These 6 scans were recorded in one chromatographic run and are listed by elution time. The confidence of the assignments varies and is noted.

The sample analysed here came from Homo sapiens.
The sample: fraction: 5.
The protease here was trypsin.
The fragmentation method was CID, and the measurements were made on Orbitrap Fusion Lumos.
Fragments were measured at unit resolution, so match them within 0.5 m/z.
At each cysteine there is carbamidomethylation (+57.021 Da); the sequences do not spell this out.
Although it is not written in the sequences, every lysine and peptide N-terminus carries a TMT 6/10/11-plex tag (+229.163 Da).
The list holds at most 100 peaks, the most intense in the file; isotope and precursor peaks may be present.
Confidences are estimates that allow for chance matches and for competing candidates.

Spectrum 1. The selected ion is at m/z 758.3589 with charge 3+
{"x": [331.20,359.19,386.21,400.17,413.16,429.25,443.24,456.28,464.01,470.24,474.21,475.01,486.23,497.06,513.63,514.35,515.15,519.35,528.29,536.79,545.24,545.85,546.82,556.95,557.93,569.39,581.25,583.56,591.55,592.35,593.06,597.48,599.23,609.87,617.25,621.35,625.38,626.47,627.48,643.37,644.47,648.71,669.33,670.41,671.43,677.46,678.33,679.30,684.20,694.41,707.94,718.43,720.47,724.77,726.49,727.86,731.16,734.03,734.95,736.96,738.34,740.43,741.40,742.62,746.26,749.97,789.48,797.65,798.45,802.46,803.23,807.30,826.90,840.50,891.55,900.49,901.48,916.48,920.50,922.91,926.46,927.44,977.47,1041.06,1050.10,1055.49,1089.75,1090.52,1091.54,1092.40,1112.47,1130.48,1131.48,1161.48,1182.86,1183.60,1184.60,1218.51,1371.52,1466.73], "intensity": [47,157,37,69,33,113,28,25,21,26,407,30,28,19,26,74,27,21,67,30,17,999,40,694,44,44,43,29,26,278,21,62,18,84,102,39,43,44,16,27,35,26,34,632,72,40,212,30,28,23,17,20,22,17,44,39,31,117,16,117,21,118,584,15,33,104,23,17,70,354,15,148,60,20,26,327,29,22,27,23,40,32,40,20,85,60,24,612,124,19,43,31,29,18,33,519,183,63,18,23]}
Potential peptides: no peptide assigned

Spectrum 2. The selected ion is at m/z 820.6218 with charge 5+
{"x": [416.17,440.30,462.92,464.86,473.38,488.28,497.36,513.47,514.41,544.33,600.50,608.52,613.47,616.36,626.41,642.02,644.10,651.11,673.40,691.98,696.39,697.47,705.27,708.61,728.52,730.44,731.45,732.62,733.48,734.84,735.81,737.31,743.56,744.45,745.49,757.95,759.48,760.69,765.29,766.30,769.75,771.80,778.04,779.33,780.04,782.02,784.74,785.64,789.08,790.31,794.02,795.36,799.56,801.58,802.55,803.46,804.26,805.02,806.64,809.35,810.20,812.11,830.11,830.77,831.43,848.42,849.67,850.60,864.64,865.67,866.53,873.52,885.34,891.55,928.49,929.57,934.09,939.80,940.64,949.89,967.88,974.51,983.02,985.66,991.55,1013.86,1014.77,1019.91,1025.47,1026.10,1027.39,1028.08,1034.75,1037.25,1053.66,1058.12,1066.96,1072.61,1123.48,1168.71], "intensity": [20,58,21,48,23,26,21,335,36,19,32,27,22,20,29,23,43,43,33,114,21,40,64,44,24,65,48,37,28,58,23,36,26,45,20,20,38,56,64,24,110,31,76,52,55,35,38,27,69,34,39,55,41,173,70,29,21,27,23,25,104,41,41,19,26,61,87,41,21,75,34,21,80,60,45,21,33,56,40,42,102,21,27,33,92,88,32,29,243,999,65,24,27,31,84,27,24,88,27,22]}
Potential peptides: none found

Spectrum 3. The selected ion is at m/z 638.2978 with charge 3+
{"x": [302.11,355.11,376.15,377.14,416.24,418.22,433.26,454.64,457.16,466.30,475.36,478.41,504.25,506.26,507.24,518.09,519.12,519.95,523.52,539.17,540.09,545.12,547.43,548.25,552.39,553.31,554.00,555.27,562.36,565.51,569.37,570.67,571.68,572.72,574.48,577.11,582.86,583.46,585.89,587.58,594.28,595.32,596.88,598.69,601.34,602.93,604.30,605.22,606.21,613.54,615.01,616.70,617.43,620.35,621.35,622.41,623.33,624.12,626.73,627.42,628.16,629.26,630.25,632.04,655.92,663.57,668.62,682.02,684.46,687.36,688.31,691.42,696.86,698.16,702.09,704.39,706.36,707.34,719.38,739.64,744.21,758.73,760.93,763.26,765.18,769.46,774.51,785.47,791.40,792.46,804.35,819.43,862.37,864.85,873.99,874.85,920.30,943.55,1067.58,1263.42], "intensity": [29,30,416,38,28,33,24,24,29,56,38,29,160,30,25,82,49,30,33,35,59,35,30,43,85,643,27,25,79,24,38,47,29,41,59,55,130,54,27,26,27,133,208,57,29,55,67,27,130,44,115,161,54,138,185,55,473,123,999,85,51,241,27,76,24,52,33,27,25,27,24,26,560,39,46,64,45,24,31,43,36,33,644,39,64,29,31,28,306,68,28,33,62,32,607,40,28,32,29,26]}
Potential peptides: no reliable match

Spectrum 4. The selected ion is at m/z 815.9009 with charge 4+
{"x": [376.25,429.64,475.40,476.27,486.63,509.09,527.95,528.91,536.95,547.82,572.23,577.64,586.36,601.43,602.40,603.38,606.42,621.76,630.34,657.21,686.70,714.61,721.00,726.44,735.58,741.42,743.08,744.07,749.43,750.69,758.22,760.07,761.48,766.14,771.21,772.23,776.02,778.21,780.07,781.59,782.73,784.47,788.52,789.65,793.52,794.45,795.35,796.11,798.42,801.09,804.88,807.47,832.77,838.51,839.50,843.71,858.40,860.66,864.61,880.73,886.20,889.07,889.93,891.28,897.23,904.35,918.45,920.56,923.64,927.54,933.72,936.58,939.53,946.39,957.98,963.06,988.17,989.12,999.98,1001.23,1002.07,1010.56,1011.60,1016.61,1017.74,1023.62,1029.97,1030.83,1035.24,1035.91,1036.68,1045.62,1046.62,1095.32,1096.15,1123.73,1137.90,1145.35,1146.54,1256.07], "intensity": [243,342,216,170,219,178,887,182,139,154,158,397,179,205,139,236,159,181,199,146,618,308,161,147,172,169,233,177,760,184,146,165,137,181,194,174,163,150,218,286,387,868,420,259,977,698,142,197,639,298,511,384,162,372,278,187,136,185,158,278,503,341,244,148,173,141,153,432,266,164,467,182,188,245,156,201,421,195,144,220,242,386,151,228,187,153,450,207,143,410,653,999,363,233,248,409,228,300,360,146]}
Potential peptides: no confident match

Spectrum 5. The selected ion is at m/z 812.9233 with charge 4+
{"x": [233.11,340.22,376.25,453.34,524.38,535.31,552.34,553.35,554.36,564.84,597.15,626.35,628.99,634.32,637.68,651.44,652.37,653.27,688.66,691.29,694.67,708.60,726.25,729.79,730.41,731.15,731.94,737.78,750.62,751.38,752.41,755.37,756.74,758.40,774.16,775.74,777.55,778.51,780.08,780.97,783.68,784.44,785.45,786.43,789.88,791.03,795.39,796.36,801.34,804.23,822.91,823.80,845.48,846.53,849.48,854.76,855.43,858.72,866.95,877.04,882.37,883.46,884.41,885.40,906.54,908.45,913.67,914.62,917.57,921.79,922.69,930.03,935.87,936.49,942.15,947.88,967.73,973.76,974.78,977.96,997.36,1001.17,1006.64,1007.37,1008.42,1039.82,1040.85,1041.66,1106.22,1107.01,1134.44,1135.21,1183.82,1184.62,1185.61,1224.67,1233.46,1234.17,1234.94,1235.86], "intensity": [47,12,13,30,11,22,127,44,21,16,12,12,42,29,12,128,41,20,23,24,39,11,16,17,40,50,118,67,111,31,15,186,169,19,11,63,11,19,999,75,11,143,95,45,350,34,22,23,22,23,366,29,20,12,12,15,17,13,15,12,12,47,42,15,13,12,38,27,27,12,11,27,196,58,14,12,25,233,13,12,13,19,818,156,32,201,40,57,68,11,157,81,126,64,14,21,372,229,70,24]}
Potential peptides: not identified

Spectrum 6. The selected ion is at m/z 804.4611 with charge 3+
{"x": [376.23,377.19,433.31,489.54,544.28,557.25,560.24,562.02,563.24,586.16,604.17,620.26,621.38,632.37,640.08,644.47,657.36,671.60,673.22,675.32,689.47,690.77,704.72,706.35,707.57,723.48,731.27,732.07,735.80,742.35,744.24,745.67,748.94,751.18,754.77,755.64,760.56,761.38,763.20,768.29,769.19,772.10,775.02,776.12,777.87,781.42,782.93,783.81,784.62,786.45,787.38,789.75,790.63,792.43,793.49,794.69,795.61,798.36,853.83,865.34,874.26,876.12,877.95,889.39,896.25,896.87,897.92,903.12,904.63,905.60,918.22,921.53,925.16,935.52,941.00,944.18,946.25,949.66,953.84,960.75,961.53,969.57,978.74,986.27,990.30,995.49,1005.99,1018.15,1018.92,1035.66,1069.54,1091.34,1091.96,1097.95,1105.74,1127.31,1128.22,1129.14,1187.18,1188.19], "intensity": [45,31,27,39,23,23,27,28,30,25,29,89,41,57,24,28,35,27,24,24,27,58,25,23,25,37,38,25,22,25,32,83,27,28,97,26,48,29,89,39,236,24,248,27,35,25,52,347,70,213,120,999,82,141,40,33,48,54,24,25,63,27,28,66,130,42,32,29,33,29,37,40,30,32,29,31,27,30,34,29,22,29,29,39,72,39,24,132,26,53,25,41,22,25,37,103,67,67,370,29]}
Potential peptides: unknown